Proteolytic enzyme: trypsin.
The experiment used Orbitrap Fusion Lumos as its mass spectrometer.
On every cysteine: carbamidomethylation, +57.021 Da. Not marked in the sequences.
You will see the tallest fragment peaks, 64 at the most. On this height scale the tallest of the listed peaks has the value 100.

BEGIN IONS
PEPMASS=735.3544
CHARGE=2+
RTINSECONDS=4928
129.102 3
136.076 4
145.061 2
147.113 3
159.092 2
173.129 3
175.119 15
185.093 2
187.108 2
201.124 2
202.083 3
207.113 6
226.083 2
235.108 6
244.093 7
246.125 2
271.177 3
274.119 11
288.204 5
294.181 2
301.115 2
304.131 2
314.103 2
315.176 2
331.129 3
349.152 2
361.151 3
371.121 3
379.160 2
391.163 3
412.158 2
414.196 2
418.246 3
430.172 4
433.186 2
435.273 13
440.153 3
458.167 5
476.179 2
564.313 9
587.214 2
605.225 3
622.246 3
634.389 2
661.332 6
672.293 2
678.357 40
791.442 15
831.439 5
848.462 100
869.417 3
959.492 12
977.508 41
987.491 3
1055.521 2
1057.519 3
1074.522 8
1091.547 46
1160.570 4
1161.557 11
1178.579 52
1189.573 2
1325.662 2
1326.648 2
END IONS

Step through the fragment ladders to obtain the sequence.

The precursor has m/z 735.3544 and charge 2+, which gives a neutral mass of 1468.694 Da.

The y series is read from the C-terminus and starts from water plus a proton (19.018):
y1 175.119: +156.101 = R
y2 288.204: +113.085 = L/I
y3 435.273: +147.069 = F
y4 564.313: +129.040 = E
y5 678.357: +114.044 = N
y6 791.442: +113.085 = L/I
y7 848.462: +57.020 = G
y8 977.508: +129.046 = E
y9 1091.547: +114.039 = N
y10 1178.579: +87.032 = S
Gap between the last y ion and the whole peptide (MH+): 291.12 = possibly Q + Y (order not shown)

b ladder as read from the N-terminus, with a proton (1.007) as the base:
b2 145.061: +144.054 = possibly G + S (order not shown)
b4 379.160: +234.099 = possibly A + Y, or F + S, or H + P (order not shown)
b6 622.246: +243.086 = possibly D + Q, or E + N, or G + W (order not shown)

Given the precursor mass, the b ion at 145.061 and the y ion at 1178.579 break bonds that are 147.07 apart: F

What the steps support is <gap 144.054>FSNEGLNEFLR; they leave the rest open. Mass does not tell L from I, so L stands for either.

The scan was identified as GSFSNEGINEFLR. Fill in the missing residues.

- GS: calculated 144.053, observed 144.054
Its calculated mass is 1468.695 Da, and the precursor gives 1468.694.

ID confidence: near certain
Assignments: 145.061 [b2]; 175.119 [y1]; 202.083 [SN internal]; 207.113 [SF-28 internal]; 226.083 [NE-18 internal]; 235.108 [SF internal]; 244.093 [NE internal]; 271.177 [y2-17]; 274.119 [b3-18]; 288.204 [y2]; 301.115 [NEG internal]; 349.152 [FSN internal]; 361.151 [b4-18]; 379.160 [b4]; 391.163 [NEF internal]; 414.196 [NEGI internal]; 418.246 [y3-17]; 435.273 [y3]; 476.179 [b5-17]; 564.313 [y4]; 605.225 [b6-17]; 622.246 [b6]; 661.332 [y5-17]; 678.357 [y5]; 791.442 [y6]; 831.439 [y7-17]; 848.462 [y7]; 959.492 [y8-18]; 977.508 [y8]; 1074.522 [y9-17]; 1091.547 [y9]; 1160.570 [y10-18]; 1161.557 [y10-17]; 1178.579 [y10]